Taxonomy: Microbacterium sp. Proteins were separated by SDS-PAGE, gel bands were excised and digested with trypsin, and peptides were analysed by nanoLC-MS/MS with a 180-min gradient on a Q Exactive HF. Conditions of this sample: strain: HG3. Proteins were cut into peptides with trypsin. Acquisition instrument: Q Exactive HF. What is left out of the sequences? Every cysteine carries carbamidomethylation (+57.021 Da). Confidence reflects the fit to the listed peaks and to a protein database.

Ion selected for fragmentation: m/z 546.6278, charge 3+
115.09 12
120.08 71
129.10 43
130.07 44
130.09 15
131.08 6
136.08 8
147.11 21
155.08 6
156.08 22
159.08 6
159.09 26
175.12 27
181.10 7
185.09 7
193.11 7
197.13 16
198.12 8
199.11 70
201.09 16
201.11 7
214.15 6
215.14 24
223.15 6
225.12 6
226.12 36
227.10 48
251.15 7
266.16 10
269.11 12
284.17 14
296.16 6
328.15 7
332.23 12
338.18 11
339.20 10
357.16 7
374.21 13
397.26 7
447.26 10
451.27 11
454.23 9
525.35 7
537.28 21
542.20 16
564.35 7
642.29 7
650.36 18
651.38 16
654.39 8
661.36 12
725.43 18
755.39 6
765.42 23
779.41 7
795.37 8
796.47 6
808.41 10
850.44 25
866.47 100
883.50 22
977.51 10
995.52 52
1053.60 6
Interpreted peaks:
866.47 y8-NH3
129.10 y1-H2O
883.50 y8
147.11 y1
725.43 y6
130.09 y1-NH3
284.17 y2
339.20 internal PQL
266.16 y2-H2O
454.23 internal PQLD
654.39 y5
642.29 b6
525.35 y4
397.26 y3
357.16 b3
201.11 a2
796.47 y7
1053.60 y10
Likeliest peptide: MPQLDGISAAEKLHK (0.99)
Modified residues: none
Theoretical neutral mass: 1636.8607 Da
Mass error: +0.5 ppm
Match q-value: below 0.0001
Neutral mass: 1636.862 Da
Residues the ladder does not order: M1-Q3, L4-D5
Likely also present: HMGTDWTFDVDGKK (3+, m/z 546.25): b2 269.11, y3 332.23, y4 447.26, b5 542.20, y6 661.36